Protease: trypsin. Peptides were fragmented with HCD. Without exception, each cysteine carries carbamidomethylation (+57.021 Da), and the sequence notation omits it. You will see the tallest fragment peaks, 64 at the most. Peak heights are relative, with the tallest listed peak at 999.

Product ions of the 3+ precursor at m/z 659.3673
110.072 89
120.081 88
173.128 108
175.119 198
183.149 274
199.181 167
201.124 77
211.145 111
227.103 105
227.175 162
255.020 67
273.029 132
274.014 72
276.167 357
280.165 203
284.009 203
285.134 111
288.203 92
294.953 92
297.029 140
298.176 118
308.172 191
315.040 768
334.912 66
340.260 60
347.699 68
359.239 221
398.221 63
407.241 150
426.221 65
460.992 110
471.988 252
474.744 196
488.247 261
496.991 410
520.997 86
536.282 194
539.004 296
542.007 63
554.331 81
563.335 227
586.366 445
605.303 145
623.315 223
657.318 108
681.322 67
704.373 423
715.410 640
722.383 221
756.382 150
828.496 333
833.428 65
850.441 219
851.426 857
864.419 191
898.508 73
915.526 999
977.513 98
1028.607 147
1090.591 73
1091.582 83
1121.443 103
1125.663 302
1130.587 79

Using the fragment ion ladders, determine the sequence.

For the precursor at m/z 659.3673 in charge state 3+, the neutral mass is 1975.080 Da.

y series, read from the C-terminus, beginning at water plus a proton (19.018):
y1 175.119: +156.101 = R
y2 288.203: +113.084 = L/I
y3 359.239: +71.036 = A
y5 586.366: +227.127 = a gap, perhaps A + R, or L/I + N, or Q + V
y6 715.410: +129.044 = E
y7 828.496: +113.086 = L/I
y8 915.526: +87.030 = S
y9 1028.607: +113.081 = L/I
y10 1125.663: +97.056 = P
The gap from the last y ion to the whole peptide (MH+) is 850.42, which corresponds to residues left unassigned

b ladder, read from the N-terminal end, beginning with a proton (1.007):
b(n) 308.172: +307.165 = residues left unassigned
b(n) 407.241: +99.069 = V
b(n) 536.282: +129.041 = E
b(n) 623.315: +87.033 = S
b(n) 722.383: +99.068 = V
b(n) 851.426: +129.043 = possibly E

So far the sequence reads [gap 307.165]VESV[gap 129.043]PLSLE[gap 227.127]ALR, with masses in place of the unread parts. Leu and Ile weigh the same, so both are written L.

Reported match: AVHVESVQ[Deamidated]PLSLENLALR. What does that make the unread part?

AVH weighs 307.164, for the gap of 307.165.
Q[Deamidated] weighs 129.043, for the gap of 129.043.
NL weighs 227.127, for the gap of 227.127.
Calculated mass 1975.074 Da; observed 1975.080 Da.

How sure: 98%
Identified fragments:
y(8)	915.53
b(8)	851.43
y(6)	715.41
y(5)	586.37
b(7)-H2O	704.37
y(7)	828.50
y(10)	1125.66
internal-PL-CO	183.15
y(10)²⁺	563.34
b(6)	623.32
y(3)	359.24
b(7)	722.38
internal-PLS-H2O	280.17
y(1)	175.12
b(9)²⁺	474.74
b(5)	536.28
b(3)	308.17
b(4)	407.24
y(9)	1028.61
b(6)-H2O	605.30
internal-PLS	298.18
internal-PL	211.15
internal-LS-CO	173.13
internal-Q[Deamidated]P	227.10
y(2)	288.20
imm(H)	110.07
y(10)-H2O²⁺	554.33
b(11)-H2O	1130.59
internal-LS	201.12
y(8)-NH3	898.51
b(8)²⁺	426.22